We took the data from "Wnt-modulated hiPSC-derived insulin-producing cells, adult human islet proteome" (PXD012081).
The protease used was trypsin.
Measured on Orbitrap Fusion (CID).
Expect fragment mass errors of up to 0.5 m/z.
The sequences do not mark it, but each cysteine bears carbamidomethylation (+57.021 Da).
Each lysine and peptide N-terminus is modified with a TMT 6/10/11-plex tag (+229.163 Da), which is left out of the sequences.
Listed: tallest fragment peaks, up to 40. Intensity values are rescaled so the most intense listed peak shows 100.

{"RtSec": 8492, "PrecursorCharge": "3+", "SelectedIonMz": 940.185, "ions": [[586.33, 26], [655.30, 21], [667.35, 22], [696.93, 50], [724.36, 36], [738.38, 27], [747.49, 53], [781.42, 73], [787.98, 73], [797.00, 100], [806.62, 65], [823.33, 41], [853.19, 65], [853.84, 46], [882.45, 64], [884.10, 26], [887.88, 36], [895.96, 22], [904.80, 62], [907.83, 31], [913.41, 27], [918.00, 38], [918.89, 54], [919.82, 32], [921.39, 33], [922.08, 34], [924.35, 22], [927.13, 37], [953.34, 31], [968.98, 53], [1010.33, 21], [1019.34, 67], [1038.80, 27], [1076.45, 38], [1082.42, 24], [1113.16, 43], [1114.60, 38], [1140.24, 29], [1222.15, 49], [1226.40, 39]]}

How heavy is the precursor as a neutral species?
Subtract 1.00728 from the m/z and multiply the result by 3: 2817.533 Da.

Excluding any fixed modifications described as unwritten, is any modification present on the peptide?
No modification to report.

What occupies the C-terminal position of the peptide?
That is lysine (K).

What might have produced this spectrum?
DKNFSTLQTVLCATGGGAYK
Chance of being right: 99%
Alternatives: none

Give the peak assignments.
y4 (667.35), b8++ (696.93), y5 (724.36), b9-H2O++ (738.38), b9++ (747.49), y6 (781.42), b10++ (797.00), b11++ (853.84), y7 (882.45), y8 (953.34), b13++ (968.98), b16++ (1076.45), b19++ (1222.15)

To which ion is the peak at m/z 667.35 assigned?
You are looking at y4 at m/z 667.35, which corresponds to the last 4 residues (GAYK), charge 1+.

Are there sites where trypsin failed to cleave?
Uncut after K2; total 1.

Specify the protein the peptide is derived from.
Pantothenate kinase 3 (PANK3, Q9H999), residues 101 to 120.